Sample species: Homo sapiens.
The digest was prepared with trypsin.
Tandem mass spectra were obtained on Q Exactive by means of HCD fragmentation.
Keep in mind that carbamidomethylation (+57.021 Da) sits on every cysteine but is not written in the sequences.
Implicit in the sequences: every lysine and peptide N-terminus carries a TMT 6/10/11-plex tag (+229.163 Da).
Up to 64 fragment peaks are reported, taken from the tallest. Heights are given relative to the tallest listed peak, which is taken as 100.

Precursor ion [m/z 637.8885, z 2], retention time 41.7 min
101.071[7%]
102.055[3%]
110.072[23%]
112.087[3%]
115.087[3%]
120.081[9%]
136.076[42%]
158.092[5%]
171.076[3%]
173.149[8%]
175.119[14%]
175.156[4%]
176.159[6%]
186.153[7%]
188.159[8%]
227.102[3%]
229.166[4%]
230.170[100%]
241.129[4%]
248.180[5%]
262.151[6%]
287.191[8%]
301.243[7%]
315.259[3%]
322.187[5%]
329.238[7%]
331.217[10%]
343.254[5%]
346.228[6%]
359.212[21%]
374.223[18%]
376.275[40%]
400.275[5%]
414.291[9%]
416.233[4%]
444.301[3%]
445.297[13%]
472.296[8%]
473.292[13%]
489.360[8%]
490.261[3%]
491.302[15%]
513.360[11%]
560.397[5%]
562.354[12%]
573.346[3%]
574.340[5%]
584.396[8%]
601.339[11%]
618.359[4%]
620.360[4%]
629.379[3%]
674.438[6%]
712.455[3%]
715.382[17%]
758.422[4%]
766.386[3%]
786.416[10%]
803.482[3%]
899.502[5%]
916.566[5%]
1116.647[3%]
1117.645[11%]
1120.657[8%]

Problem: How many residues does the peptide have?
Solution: Its length is 7 residues.

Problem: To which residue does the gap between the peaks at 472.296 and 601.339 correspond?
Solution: Spacing 129.043 -> glutamate (E), residue mass 129.043.

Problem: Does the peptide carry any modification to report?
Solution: No, none to report.

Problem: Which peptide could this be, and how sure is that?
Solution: ELENALK
How sure: 99%
Next best: n/a

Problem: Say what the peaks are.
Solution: intact tag (230.170); y(1) (376.275); b(1) (359.212); b(4) (715.382); b(3) (601.339); a(1) (331.217); b(5) (786.416); b(2) (472.296); y(2) (489.360); y(4) (674.438); y(3) (560.397); y(6) (916.566); b(6) (899.502); a(5) (758.422); immonium E (102.055); p-NH3²⁺ (629.379); a(2) (444.301); a(3) (573.346); y(5) (803.482)

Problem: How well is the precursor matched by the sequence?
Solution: theoretical_mz=637.8896; error=-1.8 ppm.

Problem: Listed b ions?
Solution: b1, b2, b3, b4, b5 and b6.

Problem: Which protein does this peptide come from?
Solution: Prolyl endopeptidase FAP (FAP, Q12884), residues 493 to 499 (not unique: other genes encoding it, 1).